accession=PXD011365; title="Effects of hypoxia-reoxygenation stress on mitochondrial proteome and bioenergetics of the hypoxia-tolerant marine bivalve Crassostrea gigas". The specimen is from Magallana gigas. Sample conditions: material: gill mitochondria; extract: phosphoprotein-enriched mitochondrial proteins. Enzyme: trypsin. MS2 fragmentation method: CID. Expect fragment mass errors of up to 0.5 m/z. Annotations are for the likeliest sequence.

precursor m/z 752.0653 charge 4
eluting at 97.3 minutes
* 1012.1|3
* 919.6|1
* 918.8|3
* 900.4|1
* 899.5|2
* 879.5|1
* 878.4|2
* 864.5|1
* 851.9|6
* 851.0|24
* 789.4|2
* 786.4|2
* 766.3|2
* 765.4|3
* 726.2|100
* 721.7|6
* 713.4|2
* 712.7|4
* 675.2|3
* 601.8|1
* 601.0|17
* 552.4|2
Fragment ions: {"y6": 765.4, "y7 +I": 878.4, "y9^2+ +PQ": 552.4, "y10^2+ +P": 601.0, "y7 iso1": 879.5}
Peptide: (cam)-KPDDWDDEMDGEWEPPQIDNPEYK (very low)
Neutral mass: 3004.232 Da